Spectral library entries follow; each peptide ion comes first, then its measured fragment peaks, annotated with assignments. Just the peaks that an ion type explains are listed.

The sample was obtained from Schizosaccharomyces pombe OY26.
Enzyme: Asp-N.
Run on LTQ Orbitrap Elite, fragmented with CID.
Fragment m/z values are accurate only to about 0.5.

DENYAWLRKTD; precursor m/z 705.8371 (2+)
```text
244.97 ... 12.5 b2
359.02 ... 11.6 b3
519.24 ... 33.9 y4
520.41 ... 12.1 y4 13C
522.26 ... 10.8 b4
526.98 ... 32.6 y8^2+
593.23 ... 12.1 b5
632.50 ... 32.2 y5
639.30 ... 46.4 b10^2+ or y10-H2O^2+
648.59 ... 100.0 y10^2+
818.49 ... 43.3 y6
819.49 ... 27.9 y6 13C
889.48 ... 65.8 y7
890.46 ... 36.4 y7 13C
1048.52 ... 10.8 b8
1052.76 ... 10.8 y8
```
Confidence: high

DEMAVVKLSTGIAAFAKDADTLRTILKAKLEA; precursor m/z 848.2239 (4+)
```text
376.03 ... 39.0 b3
447.09 ... 51.0 b4
513.29 ... 19.2 y5-H2O
546.25 ... 28.0 b5
645.36 ... 20.0 b6
679.01 ... 61.7 y12^2+ or b20^3+
772.16 ... 54.6 y14^2+ or y7
803.09 ... 20.3 b16^2+
886.43 ... 77.2 b8
887.39 ... 24.9 b8 13C
893.51 ... 45.0 y16^2+
924.43 ... 31.8 b18^2+
929.24 ... 59.8 y17^2+
948.88 ... 96.1 y27^3+
959.87 ... 18.0 b19^2+
1002.87 ... 91.9 y18^2+
1017.98 ... 56.9 b20^2+
1038.39 ... 100.0 y19^2+
1073.74 ... 69.4 y20^2+
1131.44 ... 26.4 b11
1253.02 ... 25.6 b24^2+ or y24^2+
```
Confidence: high

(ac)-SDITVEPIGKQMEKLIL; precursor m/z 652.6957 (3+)
```text
358.10 ... 6.9 b3
359.23 ... 1.4 b3 13C
441.23 ... 3.9 b4-H2O
459.18 ... 9.0 b4
460.15 ... 1.3 b4 13C
540.28 ... 8.3 b5-H2O
558.25 ... 2.1 b5
609.23 ... 9.3 b16^3+
615.39 ... 4.1 y5
687.37 ... 4.4 b6
688.51 ... 2.1 b6 13C
700.05 ... 19.8 y12^2+
746.57 ... 3.9 y6
749.56 ... 35.5 y13^2+
800.15 ... 100.0 y14^2+ or b14^2+
856.67 ... 51.8 y15^2+ or b15^2+
913.18 ... 80.5 b16^2+
```
Confidence: high

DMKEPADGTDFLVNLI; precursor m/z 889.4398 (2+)
```text
359.18 ... 4.0 y3
375.12 ... 5.8 b3
440.32 ... 4.4 y4-H2O
458.35 ... 2.9 y4
486.23 ... 6.2 b4-H2O
504.23 ... 22.4 b4
654.27 ... 4.7 b6-H2O
672.35 ... 7.5 b6
710.39 ... 8.6 b13^2+
718.45 ... 3.8 y6
766.30 ... 13.0 y14^2+
767.45 ... 19.9 b14^2+
769.31 ... 3.8 b7-H2O
787.37 ... 22.8 b7
815.06 ... 40.2 b15-H2O^2+
823.93 ... 100.0 b15^2+
916.43 ... 5.7 y8-H2O
927.32 ... 3.1 b9-H2O
945.41 ... 7.5 b9
991.59 ... 4.8 y9
1042.40 ... 2.7 b10-H2O
1060.29 ... 12.8 b10
1106.57 ... 5.2 y10
1107.72 ... 2.6 y10 13C
1159.52 ... 2.6 y11-H2O
1189.42 ... 4.1 b11-H2O
1207.55 ... 10.0 b11
1274.60 ... 34.9 y12
1275.78 ... 5.0 y12 13C
1302.55 ... 4.4 b12-H2O
1320.53 ... 23.8 b12
1321.50 ... 4.2 b12 13C
1401.71 ... 4.5 b13-H2O
1403.73 ... 6.9 y13
1404.66 ... 4.5 y13 13C
1419.63 ... 50.5 b13
1420.68 ... 12.3 b13 13C
1533.73 ... 8.4 b14
```
Confidence: high